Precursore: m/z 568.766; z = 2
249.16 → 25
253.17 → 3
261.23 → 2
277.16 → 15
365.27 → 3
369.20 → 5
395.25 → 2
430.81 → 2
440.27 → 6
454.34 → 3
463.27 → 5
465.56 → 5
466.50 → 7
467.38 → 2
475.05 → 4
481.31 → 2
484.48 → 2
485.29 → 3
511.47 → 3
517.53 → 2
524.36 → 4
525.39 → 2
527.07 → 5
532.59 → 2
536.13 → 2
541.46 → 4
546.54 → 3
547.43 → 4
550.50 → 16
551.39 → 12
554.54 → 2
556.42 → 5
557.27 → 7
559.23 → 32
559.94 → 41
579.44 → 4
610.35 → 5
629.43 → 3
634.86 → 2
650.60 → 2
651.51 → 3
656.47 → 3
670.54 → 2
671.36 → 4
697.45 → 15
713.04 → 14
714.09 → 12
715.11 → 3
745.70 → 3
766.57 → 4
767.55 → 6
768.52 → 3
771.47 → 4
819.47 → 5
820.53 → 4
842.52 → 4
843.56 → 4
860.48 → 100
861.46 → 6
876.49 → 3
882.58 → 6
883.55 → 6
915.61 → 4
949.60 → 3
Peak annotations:
261.23	y2 +NK
463.27	y4 +SD
610.35	y5 +F
697.45	y6 +S
860.48	y7 +Y
277.16	b2 +YI
440.27	b3 +Y
876.49	b7
249.16	a2
559.94	parent-H2O++
861.46	y7 isotope
Best candidate: YIYSFSDNK
Posterior probability: 99%
Modified residues: none
Formula: C53H73N11O17
Matched intensity: 46%
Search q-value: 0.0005
Organism: Clostridioides difficile
Order not fixed by the main ion series: Y1-I2, S6-D7, N8-K9

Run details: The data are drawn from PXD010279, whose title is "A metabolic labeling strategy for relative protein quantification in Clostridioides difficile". Source species: Clostridioides difficile 630. Experimental condition: strain: 630Δerm; material: cells; extract: cytosolic protein fraction; medium: brain heart infusion (BHI) complex medium; time: late exponential phase; internal standard: 15N-labelled cells grown on 15N-CDCM. The digest was prepared with trypsin. Instrument = LTQ Orbitrap Velos; fragmentation = CID. Low-resolution MS/MS; allow 0.5 m/z on fragment masses.